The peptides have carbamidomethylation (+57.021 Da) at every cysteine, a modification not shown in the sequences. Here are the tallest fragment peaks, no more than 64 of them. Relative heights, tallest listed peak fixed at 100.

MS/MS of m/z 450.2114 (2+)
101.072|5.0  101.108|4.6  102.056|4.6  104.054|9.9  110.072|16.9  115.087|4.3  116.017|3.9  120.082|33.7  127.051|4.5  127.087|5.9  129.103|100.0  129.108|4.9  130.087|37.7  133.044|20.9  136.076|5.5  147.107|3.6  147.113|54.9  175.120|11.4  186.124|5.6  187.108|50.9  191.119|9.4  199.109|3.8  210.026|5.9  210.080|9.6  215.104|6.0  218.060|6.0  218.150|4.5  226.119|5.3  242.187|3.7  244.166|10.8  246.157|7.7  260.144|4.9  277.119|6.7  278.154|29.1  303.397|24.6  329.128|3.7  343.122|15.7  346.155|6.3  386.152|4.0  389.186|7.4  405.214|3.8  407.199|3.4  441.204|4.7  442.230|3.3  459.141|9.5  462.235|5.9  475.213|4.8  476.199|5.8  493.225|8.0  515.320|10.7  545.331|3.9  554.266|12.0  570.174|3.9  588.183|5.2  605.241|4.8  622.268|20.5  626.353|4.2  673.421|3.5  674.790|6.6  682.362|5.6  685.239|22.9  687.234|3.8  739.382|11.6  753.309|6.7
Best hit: CGKFEMK - 99%
Modifications: only the fixed ones
Intensity explained: 59%
Bond coverage: 6 of 6
Organism: Drosophila melanogaster
Precursor neutral mass: 898.408 Da
Residues whose order the peaks leave open: none
Marked peaks: y1 (147.113); y2 (278.154); y3 (407.199); y4 (554.266); y5 (682.362); y6 (739.382); b2 (218.060); b3 (346.155); b4 (493.225); b5 (622.268); b6 (753.309); y1-H2O (129.103); y1-NH3 (130.087); y2-H2O (260.144); y3-H2O (389.186); b3-NH3 (329.128); b4-H2O (475.213); b4-NH3 (476.199); b5-NH3 (605.241); a1 (133.044); p-H2O++ (441.204); internal GK (186.124); internal FE (277.119); internal KFE (405.214); internal GKFE (462.235); immonium K (101.108); immonium E (102.056); immonium M (104.054); immonium F (120.082)

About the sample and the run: Source organism: Drosophila melanogaster. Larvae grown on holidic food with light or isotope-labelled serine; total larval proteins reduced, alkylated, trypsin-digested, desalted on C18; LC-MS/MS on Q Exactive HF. The proteins underwent trypsin digestion. Spectra were acquired by HCD fragmentation.